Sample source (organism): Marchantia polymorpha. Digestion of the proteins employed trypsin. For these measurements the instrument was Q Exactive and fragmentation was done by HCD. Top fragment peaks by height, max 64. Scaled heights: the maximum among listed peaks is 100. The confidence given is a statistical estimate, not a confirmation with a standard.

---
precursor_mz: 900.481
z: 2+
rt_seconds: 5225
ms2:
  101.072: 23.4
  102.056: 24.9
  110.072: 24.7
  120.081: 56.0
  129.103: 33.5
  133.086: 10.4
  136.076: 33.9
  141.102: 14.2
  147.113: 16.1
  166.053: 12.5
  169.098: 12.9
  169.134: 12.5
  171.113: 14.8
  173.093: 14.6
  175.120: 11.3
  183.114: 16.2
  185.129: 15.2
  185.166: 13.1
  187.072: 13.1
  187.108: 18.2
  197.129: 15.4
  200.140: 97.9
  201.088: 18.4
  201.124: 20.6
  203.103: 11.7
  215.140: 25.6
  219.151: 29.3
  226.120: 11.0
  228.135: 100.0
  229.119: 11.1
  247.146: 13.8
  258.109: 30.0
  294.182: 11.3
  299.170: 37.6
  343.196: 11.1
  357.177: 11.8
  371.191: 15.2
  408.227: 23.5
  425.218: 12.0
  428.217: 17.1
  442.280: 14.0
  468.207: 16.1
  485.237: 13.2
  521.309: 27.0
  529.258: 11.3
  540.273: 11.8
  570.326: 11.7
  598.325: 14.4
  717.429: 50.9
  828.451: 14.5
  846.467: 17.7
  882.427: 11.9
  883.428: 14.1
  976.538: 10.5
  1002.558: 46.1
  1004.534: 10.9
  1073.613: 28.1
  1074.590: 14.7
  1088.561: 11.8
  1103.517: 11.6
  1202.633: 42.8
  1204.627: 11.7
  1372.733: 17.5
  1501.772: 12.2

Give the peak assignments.
147.113 → y1 +K
294.182 → y2 +F
408.227 → y3 +N
521.309 → y4 +L
717.429 → y6 +PV
846.467 → y7 +E
1002.558 → y9 +GV
1073.613 → y10 +A
1202.633 → y11 +E
1372.733 → y13 +GI
1501.772 → y14 +E
228.135 → b2 +NI
299.170 → b3 +A
428.217 → b4 +E
485.237 → b5 +G
598.325 → b6 +I
129.103 → y1-H2O
828.451 → y7-H2O
468.207 → b5-NH3
200.140 → a2
570.326 → a6
169.134 → int PV-CO
171.113 → int GI
173.093 → int AE-CO
185.129 → int IA
187.072 → int EG
197.129 → int PV
201.088 → int AE
201.124 → int VE-CO
229.119 → int VE
258.109 → int AEG
357.177 → int EAGV
371.191 → int IAEG
102.056 → E immonium
120.081 → F immonium

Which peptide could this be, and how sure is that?
NIAEGIEAGVEPVLNFK
Match confidence: almost certain, 99%

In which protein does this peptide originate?
Carboxypeptidase (AXG93_1405s1010, A0A176VPR0), residues 249 to 265; the same sequence is also encoded elsewhere (other genes: 1).

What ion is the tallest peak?
The ion at m/z 228.135 is b2, corresponding to the first 2 residues (NI), charge 1+.